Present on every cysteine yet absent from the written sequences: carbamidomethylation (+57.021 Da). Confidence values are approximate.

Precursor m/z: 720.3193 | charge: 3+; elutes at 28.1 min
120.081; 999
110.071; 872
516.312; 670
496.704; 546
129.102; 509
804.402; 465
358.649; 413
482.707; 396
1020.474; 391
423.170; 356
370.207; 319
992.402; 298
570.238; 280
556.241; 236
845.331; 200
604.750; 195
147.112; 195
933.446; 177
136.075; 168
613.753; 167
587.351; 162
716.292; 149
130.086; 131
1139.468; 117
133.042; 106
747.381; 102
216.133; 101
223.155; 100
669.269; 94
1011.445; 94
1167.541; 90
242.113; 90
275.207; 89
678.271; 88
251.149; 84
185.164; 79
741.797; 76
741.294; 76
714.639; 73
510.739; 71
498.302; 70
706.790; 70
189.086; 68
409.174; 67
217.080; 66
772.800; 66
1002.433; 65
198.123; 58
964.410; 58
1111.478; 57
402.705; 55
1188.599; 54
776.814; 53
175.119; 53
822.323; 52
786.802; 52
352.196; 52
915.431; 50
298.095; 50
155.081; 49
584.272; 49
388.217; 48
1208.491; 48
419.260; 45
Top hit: HCRFDEFFSEGCAPGSKK
P(correct): 0.99
Chemical formula: C93H135N27O29S2; Theoretical neutral mass: 2157.9360 Da; Mass error: +0.0 ppm; Intensity explained: 86%; Bond coverage: 14 of 17; From protein: Serotransferrin (TF, P02787); Measured neutral mass: 2157.936 Da; Order taken from the database: R3-D5, G15-S16
Annotation:
120.081; 999 imm F
110.071; 872 imm H
516.312; 670 y5
496.704; 546 b7²⁺
129.102; 509 y1-H2O
804.402; 465 y8
358.649; 413 b5²⁺
482.707; 396 ?
1020.474; 391 y10
423.170; 356 b6²⁺
370.207; 319 int PGSK
992.402; 298 b7
570.238; 280 b8²⁺
556.241; 236 ?
845.331; 200 b6
604.750; 195 b9-H2O²⁺
147.112; 195 y1
933.446; 177 y9
136.075; 168 ?
613.753; 167 b9²⁺
587.351; 162 y6
716.292; 149 b5
130.086; 131 y1-NH3
1139.468; 117 b8
133.042; 106 imm C(cam)
747.381; 102 y7
216.133; 101 int SK
223.155; 100 ?
669.269; 94 b10-H2O²⁺
1011.445; 94 y17²⁺
1167.541; 90 y11
242.113; 90 int PGS
275.207; 89 y2
678.271; 88 b10²⁺
251.149; 84 ?
185.164; 79 ?
741.797; 76 ?
741.294; 76 ?
714.639; 73 parent-NH3³⁺
510.739; 71 y10²⁺
498.302; 70 y5-H2O
706.790; 70 b11²⁺
189.086; 68 int SE-CO
409.174; 67 ?
217.080; 66 int SE
772.800; 66 ?
1002.433; 65 y17-H2O²⁺
198.123; 58 int SK-H2O
964.410; 58 a7
1111.478; 57 a8
402.705; 55 y8²⁺
1188.599; 54 ?
776.814; 53 ?
175.119; 53 ?
822.323; 52 b13²⁺
786.802; 52 b12²⁺
352.196; 52 ?
915.431; 50 y9-H2O
298.095; 50 b2
155.081; 49 int PG
584.272; 49 y11²⁺
388.217; 48 ?
1208.491; 48 b9-H2O
419.260; 45 y4

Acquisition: Sample organism: Homo sapiens. Sample details: material: urine; clinical group: healthy; extract: protein fraction (ultrafiltration retentate, digested); fraction: fraction 7-9; method: LC-MS/MS, Q Exactive. Fragmentation technique: HCD.